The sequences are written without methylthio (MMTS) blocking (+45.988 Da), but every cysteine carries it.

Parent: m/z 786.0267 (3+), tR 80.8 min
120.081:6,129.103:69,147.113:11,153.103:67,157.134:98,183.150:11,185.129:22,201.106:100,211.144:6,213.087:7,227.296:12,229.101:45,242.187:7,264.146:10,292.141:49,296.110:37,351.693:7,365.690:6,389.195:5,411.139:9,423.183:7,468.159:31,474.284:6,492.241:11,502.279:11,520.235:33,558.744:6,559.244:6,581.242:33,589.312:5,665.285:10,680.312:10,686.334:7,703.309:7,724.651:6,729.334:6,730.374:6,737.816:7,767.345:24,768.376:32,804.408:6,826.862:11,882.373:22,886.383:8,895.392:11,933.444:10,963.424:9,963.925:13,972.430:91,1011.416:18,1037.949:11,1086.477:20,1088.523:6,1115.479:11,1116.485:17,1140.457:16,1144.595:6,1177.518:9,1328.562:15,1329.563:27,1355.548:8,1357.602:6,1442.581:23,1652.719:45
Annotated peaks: {"y1 +K": 147.113, "y2 +C": 296.110, "y3 +D": 411.139, "y4 +G": 468.159, "y5 +L": 581.242, "y6 +V": 680.312, "y7 +S": 767.345, "y8 +D": 882.373, "y9 +E": 1011.416, "y10 +E": 1140.457, "y12 +SQ": 1355.548, "y13 +S": 1442.581, "y15 +PI": 1652.719, "y15 2+": 826.862, "y16 2+ +H": 895.392, "y18 2+ +PG": 972.430, "y19 2+ +M": 1037.949, "y20 2+ +P": 1086.477, "y20 3+": 724.651, "b2 +AI": 185.129, "y1-H2O": 129.103, "y16-H2O 2+": 886.383, "y18-H2O 2+": 963.424, "y18-NH3 2+": 963.925, "a2": 157.134, "internal IP-CO": 183.150, "internal PM-CO": 201.106, "internal IP": 211.144, "internal PM": 229.101, "internal PGH": 292.141, "internal PGHP": 389.195, "internal MPGH": 423.183, "internal PGHPI": 502.279, "internal PMPGH": 520.235, "internal PGHPIS": 589.312}
Suggested sequence: AIPMPGHPISSQEEDSVLGDCK 99%
Molecular formula: C98H158N26O35S3; Mass error: +1.6 ppm; Intensity explained: 73%; Neutral mass: 2355.058 Da; Specificity: one end was not made by the enzyme

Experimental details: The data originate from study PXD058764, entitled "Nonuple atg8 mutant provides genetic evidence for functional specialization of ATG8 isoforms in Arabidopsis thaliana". Taxon: Arabidopsis thaliana. The sample was digested using trypsin. Which instrument and fragmentation? Orbitrap Exploris 480 and HCD.